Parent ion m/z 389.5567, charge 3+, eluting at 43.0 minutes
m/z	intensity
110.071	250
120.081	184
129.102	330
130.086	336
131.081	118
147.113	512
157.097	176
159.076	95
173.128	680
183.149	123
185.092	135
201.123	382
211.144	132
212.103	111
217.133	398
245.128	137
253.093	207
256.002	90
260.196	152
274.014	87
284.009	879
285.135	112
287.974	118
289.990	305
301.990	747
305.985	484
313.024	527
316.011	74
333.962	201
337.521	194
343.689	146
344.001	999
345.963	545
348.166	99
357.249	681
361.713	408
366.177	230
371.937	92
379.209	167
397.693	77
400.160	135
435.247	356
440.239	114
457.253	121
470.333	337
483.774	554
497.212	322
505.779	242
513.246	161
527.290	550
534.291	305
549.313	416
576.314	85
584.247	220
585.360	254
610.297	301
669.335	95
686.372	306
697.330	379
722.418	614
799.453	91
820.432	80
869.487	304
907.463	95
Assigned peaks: y1 +K at 147.113, y2 +L at 260.196, y3 +P at 357.249, y4 +I at 470.333, y5 +D at 585.360, y6 +H at 722.418, y6 2+ at 361.713, y7 +F at 869.487, y7 2+ at 435.247, y8 2+ +P at 483.774, y9 2+ +S at 527.290, b2 +IS at 201.123, b6 at 697.330, b8 +IP at 907.463, y1-H2O at 129.102, y1-NH3 at 130.086, a2 at 173.128, a6 at 669.335, int(HDI) at 366.177, int(FHD) at 400.160, int(PFHD) at 497.212, int(FHDI) at 513.246, int(PFHDI) at 610.297, imm. H at 110.071, imm. F at 120.081
ID: ISPFHDIPLK, probability 99%
Theoretical neutral mass: 1165.6495 Da
Precursor error: -1.1 ppm
Cleavages seen: 9 of 9
Protein: Inorganic pyrophosphatase 2, mitochondrial (PPA2, Q9H2U2)
Taxon: Homo sapiens
Residues whose order the peaks leave open: none

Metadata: The sample was taken from Homo sapiens. Fragmentation technique: HCD.